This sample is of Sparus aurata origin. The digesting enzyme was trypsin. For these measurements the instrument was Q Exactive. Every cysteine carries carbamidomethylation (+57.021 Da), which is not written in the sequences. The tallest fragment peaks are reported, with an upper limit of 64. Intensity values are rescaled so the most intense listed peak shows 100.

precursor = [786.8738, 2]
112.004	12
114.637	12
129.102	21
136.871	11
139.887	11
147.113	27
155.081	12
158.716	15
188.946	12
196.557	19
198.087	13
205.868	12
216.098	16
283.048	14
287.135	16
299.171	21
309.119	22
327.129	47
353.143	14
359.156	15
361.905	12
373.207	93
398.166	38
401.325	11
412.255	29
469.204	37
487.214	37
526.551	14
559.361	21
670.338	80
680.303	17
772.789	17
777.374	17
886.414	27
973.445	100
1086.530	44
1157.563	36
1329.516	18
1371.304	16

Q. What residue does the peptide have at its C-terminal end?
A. Lysine, K.

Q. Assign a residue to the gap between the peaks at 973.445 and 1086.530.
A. Taking the difference yields 113.085, in agreement with leucine or isoleucine (L/I), residue mass 113.084.

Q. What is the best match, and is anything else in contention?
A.
1. ESQAAISSEPAEPEK | 99%

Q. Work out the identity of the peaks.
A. {"y1-H2O": 129.102, "y1": 147.113, "internal SQ-H2O": 198.087, "internal SQ": 216.098, "internal SQA": 287.135, "b3-H2O": 327.129, "y3": 373.207, "b4-H2O": 398.166, "b5-H2O": 469.204, "b5": 487.214, "y6": 670.338, "y8": 886.414, "y9": 973.445, "y10": 1086.530, "y11": 1157.563}

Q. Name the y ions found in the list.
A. y1, y3, y6, y8, y9, y10 and y11.

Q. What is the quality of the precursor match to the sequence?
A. Theoretical m/z 786.8730; mass error +1.0 ppm.